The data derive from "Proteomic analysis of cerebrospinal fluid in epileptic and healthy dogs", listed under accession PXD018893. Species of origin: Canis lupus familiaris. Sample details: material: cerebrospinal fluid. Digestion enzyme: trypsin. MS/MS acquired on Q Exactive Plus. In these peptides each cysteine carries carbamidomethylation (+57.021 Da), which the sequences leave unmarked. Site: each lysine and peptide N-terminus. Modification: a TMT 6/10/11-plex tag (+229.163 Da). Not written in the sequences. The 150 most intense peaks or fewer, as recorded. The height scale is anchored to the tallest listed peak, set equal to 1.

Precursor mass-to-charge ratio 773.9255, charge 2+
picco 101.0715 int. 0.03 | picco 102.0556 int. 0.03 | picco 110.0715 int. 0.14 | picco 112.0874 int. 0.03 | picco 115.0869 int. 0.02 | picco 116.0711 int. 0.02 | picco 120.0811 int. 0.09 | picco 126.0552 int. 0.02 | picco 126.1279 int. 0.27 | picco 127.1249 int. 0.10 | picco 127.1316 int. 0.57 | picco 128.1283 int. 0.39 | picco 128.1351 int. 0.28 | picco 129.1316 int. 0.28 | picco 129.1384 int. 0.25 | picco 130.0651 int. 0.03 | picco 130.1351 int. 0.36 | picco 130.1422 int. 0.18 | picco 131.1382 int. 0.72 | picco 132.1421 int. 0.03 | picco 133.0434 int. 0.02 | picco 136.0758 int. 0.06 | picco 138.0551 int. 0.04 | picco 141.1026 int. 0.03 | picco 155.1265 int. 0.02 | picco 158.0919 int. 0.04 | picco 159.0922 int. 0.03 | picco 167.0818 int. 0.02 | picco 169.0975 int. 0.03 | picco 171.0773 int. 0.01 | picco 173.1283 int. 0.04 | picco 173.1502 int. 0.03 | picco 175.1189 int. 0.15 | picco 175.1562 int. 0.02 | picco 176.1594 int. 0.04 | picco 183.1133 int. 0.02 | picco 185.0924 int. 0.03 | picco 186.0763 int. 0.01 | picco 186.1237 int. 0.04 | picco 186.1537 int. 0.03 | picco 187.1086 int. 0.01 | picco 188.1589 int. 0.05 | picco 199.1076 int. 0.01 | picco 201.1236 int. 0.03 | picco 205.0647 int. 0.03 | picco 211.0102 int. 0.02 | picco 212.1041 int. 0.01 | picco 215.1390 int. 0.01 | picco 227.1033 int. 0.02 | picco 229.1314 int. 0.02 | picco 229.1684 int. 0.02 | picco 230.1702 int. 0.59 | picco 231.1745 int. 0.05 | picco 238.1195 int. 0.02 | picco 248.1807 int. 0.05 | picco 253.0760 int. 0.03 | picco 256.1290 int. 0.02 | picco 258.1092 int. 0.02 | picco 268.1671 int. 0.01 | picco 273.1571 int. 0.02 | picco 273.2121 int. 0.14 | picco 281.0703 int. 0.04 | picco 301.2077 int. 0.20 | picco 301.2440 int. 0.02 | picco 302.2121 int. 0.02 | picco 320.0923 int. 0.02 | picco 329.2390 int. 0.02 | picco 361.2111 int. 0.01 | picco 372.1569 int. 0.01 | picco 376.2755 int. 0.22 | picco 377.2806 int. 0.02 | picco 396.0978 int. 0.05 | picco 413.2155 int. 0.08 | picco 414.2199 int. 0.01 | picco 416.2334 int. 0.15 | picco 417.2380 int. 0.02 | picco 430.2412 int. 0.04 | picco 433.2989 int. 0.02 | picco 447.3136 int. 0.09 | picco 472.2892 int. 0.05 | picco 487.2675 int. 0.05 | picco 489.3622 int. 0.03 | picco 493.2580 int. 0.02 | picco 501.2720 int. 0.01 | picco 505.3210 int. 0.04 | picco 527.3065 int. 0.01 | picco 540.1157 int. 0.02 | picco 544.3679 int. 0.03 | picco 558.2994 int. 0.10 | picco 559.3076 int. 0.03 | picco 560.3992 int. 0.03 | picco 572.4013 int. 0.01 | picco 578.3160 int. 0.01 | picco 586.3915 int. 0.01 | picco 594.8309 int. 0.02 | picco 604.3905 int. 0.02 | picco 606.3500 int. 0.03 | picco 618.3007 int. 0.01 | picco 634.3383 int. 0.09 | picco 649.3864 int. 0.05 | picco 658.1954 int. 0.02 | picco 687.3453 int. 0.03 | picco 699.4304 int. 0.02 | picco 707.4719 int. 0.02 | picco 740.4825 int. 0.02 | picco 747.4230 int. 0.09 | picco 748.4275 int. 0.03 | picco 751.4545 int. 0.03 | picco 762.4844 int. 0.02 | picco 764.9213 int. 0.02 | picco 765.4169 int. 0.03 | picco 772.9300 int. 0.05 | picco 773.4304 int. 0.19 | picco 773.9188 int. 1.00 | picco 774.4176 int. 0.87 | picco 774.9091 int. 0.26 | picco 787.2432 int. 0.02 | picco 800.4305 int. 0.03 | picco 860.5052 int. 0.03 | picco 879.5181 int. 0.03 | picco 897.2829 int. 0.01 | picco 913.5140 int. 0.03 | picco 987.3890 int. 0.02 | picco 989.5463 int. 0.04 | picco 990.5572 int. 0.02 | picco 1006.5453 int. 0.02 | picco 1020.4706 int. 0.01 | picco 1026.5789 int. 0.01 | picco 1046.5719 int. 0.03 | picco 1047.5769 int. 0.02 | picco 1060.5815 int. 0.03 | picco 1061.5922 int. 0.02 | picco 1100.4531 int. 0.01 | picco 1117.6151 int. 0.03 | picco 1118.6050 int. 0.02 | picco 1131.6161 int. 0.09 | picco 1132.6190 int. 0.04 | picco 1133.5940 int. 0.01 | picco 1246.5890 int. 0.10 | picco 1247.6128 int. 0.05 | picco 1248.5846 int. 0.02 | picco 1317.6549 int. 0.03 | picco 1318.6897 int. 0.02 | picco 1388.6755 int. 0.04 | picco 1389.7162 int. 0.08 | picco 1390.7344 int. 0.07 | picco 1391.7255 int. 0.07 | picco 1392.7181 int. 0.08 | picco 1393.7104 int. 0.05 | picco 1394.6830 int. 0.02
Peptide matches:
#1 ADAFLLEGAPSAR | 99%
PTMs: only the fixed ones
Theoretical neutral mass: 1545.8354 Da
Precursor error: +0.7 ppm
Matched intensity: 53%
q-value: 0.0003
Assigned peaks: 131.1382 is reporter; 230.1702 is intact tag; 127.1316 is reporter; 128.1283 is reporter; 130.1351 is reporter; 128.1351 is reporter; 129.1316 is reporter; 126.1279 is reporter; 129.1384 is reporter; 301.2077 is b1; 130.1422 is reporter; 175.1189 is y1; 416.2334 is b2; 273.2121 is a1; 558.2994 is y6; 127.1249 is reporter; 1131.6161 is y11; 120.0811 is immonium F; 634.3383 is b4; 747.4230 is b5; 413.2155 is y4-NH3; 231.1745 is intact tag 13C; 487.2675 is b3; 989.5463 is b7; 1132.6190 is y11 13C; 158.0919 is y1-NH3; 430.2412 is y4; 1046.5719 is b8; 913.5140 is y9; 748.4275 is b5 13C; 1060.5815 is y10; 800.4305 is y8; 1117.6151 is b9; 132.1421 is reporter 13C; 559.3076 is y6 13C; 765.4169 is precursor-NH3²⁺; 102.0556 is immonium E; 112.0874 is immonium R-NH3; 860.5052 is b6; 687.3453 is y7; 417.2380 is b2 13C; 302.2121 is b1 13C; 1061.5922 is y10 13C; 1047.5769 is b8 13C; 238.1195 is APS-H2O internal; 764.9213 is precursor-H2O²⁺; 256.1290 is APS internal; 229.1314 is y2-NH3; 258.1092 is EGA internal; 990.5572 is b7 13C; 414.2199 is y4-NH3 13C; 501.2720 is y5